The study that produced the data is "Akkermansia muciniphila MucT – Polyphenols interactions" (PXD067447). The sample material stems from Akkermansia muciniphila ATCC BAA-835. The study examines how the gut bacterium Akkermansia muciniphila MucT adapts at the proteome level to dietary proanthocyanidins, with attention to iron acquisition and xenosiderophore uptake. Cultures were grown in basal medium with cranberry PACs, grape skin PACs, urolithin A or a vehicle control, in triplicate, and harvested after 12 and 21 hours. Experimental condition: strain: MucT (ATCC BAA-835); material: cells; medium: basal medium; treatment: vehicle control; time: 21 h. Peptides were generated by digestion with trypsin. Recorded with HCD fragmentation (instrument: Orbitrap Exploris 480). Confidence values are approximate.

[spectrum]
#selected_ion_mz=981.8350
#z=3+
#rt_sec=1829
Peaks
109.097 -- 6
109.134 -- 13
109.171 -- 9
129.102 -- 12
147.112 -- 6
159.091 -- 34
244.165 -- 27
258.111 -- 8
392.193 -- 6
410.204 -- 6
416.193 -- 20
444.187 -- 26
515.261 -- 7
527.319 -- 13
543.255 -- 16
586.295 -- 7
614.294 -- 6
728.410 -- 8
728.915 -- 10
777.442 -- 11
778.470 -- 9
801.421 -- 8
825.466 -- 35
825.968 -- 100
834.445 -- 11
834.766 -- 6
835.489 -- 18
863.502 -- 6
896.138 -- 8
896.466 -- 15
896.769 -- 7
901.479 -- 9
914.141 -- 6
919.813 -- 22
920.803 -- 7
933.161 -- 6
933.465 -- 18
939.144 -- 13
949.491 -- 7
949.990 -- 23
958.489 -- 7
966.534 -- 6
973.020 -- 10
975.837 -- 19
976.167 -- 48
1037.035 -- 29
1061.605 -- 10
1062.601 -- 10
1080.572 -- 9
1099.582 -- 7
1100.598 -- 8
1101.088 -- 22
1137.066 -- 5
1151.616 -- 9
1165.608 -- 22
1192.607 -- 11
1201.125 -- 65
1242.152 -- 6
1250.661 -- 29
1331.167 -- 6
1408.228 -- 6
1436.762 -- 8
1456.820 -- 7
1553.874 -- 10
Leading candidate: ADAWVAEKGSRPMVFFANMGPLRQHK, 99%
Explained intensity: 52%; Source protein: Methylmalonyl-CoA mutase (Amuc_1984, B2UNS9); Protein positions: 548-573; Order not fixed by the main ion series: A1-D2, G9-R11, P12-F16, P21-H25
Peak assignments: 129.102 y1-H2O | 147.112 y1 | 159.091 immonium W | 258.111 b3 | 416.193 a4 | 444.187 b4 | 515.261 a5 | 543.255 b5 | 586.295 b11(2+) | 614.294 b6 | 778.470 y6 | 835.489 y7 | 896.138 y23(3+) | 896.466 y23(3+) iso1 | 919.813 y24(3+) | 949.491 y8-NH3 | 966.534 y8 | 975.837 prec-H2O(3+) | 976.167 prec-NH3(3+) | 1037.035 y18(2+) | 1080.572 y9 | 1101.088 y19(2+) | 1151.616 y10 | 1165.608 y20(2+) | 1192.607 y21-NH3(2+) | 1201.125 y21(2+) | 1242.152 y22-NH3(2+) | 1250.661 y22(2+)